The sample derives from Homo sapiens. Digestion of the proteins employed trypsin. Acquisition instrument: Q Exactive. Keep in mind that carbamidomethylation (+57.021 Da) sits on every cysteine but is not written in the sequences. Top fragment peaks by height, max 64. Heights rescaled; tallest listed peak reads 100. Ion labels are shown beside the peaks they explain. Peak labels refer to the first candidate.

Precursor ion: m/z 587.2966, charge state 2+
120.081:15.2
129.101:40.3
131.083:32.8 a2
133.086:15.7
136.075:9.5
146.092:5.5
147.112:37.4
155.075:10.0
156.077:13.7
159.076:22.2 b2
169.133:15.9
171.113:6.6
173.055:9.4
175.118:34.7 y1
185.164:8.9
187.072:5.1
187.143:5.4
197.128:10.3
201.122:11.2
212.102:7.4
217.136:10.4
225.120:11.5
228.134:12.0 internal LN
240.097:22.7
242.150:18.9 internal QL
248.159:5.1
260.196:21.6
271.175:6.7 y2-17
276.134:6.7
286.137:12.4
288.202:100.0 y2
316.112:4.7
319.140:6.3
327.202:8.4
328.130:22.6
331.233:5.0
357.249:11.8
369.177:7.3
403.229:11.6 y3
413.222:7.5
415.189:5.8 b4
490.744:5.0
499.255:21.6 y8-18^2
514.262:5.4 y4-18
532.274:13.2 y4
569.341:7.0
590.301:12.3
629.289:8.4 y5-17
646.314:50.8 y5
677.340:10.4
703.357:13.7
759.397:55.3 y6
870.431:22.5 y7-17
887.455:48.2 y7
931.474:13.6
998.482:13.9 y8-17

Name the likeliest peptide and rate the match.
SAQQLNEDLR
Confidence: almost certain, 99%
Competing matches: none

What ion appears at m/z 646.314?
At m/z 646.314 the ion is y5, which denotes the last 5 residues (NEDLR), charge 1+.

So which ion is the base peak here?
The peak at m/z 288.202 is y2: the last 2 residues (LR), charge 1+.

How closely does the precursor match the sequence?
The theoretical value, m/z 587.2966, yields a relative error of +0.1 ppm.

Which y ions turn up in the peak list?
y1, y2, y3, y4, y5, y6 and y7.